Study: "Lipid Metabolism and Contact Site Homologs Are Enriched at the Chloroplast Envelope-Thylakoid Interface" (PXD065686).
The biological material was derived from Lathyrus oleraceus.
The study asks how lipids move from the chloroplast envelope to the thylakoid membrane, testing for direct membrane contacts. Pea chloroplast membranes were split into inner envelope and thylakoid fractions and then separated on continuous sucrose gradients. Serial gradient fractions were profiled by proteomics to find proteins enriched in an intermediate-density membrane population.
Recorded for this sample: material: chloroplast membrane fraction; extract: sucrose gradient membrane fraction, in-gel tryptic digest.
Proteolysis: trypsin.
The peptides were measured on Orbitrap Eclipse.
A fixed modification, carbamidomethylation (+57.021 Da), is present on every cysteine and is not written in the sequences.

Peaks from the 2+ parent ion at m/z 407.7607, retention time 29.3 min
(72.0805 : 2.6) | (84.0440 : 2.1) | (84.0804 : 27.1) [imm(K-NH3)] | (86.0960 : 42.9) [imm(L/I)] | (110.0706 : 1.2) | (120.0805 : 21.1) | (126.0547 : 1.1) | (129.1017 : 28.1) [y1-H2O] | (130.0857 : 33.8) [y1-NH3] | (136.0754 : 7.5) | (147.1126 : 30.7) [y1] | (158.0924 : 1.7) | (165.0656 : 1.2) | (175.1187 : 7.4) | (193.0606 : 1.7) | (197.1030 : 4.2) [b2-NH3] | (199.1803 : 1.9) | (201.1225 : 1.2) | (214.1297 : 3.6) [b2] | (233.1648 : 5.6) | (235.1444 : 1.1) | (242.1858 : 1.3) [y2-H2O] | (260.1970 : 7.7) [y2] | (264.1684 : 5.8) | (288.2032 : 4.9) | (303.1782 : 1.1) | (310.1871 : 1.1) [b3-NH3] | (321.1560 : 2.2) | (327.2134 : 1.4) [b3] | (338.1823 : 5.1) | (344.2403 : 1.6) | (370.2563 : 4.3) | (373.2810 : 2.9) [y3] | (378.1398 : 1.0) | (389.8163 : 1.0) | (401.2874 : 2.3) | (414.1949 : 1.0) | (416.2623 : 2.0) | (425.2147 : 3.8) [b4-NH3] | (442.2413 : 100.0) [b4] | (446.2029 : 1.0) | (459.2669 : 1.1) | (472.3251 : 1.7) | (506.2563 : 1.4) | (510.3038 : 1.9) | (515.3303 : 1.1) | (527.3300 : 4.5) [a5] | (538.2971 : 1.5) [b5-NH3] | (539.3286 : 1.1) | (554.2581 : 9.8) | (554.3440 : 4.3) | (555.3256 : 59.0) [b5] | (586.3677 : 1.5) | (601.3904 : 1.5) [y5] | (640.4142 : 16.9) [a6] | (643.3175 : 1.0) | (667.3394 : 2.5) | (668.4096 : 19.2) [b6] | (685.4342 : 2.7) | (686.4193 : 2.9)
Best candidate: GRLDILK, 0.99
Molecular formula: C36H67N11O10
Calculated monoisotopic mass: 813.5072 Da
Mass error: -0.5 ppm
Bonds covered: 5 of 6
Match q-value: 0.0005
Source protein: Inactive ATP-dependent zinc metalloprotease FTSHI 1 (KIW84_070709, A0A9D4VH19)
Position in protein: 588-594
Residues the ladder does not order: G1-R2